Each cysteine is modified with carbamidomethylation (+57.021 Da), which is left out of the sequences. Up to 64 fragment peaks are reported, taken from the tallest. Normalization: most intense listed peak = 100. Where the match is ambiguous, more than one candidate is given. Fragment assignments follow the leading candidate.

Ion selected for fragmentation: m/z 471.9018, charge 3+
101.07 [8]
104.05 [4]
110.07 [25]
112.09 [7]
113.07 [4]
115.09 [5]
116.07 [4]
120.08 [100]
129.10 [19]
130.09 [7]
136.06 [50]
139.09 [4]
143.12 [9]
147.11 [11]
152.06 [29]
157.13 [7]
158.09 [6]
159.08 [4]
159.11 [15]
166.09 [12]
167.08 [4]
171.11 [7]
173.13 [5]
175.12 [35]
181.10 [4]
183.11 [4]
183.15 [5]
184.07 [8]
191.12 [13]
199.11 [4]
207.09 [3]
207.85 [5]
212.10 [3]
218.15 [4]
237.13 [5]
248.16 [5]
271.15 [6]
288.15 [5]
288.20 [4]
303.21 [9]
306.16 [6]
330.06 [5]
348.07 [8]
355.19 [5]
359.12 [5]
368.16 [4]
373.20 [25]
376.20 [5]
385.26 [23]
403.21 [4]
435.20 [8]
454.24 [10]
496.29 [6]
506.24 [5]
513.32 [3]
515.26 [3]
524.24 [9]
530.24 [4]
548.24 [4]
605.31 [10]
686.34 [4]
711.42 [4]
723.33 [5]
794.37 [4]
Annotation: 101.07 (Q immonium), 110.07 (H immonium), 112.09 (R-NH3 immonium), 143.12 (a2+), 158.09 (y1-NH3+), 171.11 (b2+), 175.12 (y1+), 288.20 (y2+), 385.26 (y3+), 496.29 (y4-NH3+), 513.32 (y4+), 605.31 (b6-H3PO4+), 711.42 (y6+)
Hits:
#1 VAS(ph)HLDPTQPIR - high
PTMs: phosphorylation on S3; Precursor mass error: +1.6 ppm; Share of listed intensity explained: 23%; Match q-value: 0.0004; Protein: Protein kinase Yak1 (prk-2, Q7SBT7); Organism: Neurospora crassa; Neutral mass: 1412.684 Da

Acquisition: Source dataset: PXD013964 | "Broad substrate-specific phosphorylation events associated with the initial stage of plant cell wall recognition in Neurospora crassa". Species: Neurospora crassa. Conditions of this sample: strain: FGSC 2489; genotype: wild type; medium: Vogel's salts, pre-grown on 2% sucrose; treatment: D-xylose; dose: 2 mM; time: 2 minute; extract: IMAC phosphopeptide enrichment. The digesting enzyme was trypsin. The instrument in this experiment was Q Exactive.